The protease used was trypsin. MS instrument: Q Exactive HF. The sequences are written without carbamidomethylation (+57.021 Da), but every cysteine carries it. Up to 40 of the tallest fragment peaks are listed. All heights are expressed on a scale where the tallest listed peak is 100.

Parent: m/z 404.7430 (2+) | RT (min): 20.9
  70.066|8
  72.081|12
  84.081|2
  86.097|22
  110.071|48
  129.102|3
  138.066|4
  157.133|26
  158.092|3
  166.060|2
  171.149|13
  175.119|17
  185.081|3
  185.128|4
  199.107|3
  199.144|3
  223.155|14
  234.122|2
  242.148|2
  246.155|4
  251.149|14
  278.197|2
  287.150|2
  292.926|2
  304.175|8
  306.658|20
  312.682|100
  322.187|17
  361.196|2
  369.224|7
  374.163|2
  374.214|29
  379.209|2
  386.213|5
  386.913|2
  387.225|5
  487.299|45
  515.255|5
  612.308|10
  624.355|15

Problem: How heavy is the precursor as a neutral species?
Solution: (m/z − 1.00728) × 2 = 807.471 Da.

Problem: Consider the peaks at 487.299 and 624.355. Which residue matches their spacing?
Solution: The gap equals 137.056 and corresponds to histidine (H), which has a residue mass of 137.059.

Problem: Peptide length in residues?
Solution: It has 7 residues.

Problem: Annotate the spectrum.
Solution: 312.682 = y5²⁺, 110.071 = imm H, 487.299 = y4, 374.214 = y3, 157.133 = a2, 86.097 = imm L/I, 175.119 = y1, 322.187 = b3, 624.355 = y5, 251.149 = int. LH, 223.155 = int. LH-CO, 304.175 = b3-H2O, 369.224 = y6²⁺, 185.128 = b2, 246.155 = y2, 158.092 = y1-NH3, 242.148 = int. IQ, 379.209 = int. HIQ

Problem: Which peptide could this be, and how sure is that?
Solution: ALHIQAR
How sure: very high

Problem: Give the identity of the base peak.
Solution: For m/z 312.682, the assignment is y5²⁺: the last 5 residues (HIQAR), charge 2+.

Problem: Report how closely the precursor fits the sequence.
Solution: The m/z calculates to 404.7430, so the error is -0.1 ppm.

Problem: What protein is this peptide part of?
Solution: FMN dependent NADH:quinone oxidoreductase (azoR, A0ABM5M1B0), residues 141 to 147.